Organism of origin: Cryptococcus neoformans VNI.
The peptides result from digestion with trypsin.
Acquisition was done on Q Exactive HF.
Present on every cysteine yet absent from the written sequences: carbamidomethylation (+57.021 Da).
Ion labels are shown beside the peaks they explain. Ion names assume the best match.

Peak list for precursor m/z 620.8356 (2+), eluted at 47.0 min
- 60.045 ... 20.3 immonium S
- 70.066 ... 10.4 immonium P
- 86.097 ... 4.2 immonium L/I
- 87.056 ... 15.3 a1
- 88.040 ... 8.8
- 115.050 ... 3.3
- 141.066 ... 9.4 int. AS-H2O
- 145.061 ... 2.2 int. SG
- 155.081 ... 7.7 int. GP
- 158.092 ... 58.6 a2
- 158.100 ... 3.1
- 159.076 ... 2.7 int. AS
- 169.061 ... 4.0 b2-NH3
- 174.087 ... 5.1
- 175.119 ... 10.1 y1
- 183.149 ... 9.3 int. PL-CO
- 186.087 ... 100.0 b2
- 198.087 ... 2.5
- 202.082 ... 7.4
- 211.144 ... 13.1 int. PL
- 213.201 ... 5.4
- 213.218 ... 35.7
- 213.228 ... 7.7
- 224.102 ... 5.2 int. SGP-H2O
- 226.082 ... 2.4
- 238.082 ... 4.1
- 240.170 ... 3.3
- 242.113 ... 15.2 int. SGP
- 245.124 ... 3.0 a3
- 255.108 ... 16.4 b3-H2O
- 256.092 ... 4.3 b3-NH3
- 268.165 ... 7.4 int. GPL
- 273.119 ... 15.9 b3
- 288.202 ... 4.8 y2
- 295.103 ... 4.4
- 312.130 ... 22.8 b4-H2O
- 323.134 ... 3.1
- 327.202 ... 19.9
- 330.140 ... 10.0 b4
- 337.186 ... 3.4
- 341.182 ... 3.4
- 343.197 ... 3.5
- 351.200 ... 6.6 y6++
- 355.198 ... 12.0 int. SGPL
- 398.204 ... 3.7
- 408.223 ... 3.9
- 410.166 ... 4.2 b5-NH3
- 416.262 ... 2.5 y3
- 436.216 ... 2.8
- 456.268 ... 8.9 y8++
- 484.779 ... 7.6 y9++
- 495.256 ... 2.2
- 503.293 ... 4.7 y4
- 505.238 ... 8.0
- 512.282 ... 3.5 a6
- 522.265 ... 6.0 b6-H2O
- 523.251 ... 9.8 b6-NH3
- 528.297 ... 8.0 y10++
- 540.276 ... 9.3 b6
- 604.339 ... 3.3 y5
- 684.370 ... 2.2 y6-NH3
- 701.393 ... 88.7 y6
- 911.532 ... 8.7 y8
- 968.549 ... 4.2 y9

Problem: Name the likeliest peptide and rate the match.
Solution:
  NASGPLPTSQIR (0.99)